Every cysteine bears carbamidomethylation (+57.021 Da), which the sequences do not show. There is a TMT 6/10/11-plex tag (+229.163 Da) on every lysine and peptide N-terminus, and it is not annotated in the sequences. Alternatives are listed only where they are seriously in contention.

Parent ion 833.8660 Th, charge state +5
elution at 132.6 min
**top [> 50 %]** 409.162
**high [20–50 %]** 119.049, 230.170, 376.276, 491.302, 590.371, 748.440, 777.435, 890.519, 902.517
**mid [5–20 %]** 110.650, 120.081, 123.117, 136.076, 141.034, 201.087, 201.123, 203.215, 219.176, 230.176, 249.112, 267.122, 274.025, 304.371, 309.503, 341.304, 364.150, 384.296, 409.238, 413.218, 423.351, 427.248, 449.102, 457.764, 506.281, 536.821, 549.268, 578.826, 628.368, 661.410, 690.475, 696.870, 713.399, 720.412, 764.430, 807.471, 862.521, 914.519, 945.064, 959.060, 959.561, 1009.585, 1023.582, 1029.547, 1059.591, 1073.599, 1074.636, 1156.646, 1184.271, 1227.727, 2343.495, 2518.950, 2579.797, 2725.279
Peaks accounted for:
m/z 777.435: b5
m/z 376.276: y1
m/z 890.519: b6
m/z 748.440: y5
m/z 491.302: y2
m/z 902.517: b15²⁺
m/z 230.170: tag ion
m/z 590.371: y3
m/z 120.081: imm. F
m/z 1023.582: b17²⁺
m/z 506.281: b2
m/z 661.410: y4
m/z 364.150: int(TFD)
m/z 862.521: a6
m/z 959.561: b16²⁺ iso1
m/z 720.412: b4
m/z 1074.636: y8
m/z 959.060: b16²⁺
Proposed sequence: FELTGIPPAPR[Methyl]GVPQIEVTFDIDANGILNVSAVDK 35%

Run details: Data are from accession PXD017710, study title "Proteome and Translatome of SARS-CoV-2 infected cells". The analysed material came from Homo sapiens. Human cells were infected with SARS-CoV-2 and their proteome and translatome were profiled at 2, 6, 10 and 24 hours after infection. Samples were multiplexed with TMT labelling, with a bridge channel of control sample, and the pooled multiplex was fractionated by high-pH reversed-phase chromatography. Sample details: run type: fraction series; material: cells; fraction: 6. enzyme=trypsin. Fragmentation was carried out by HCD, with Q Exactive HF as the instrument.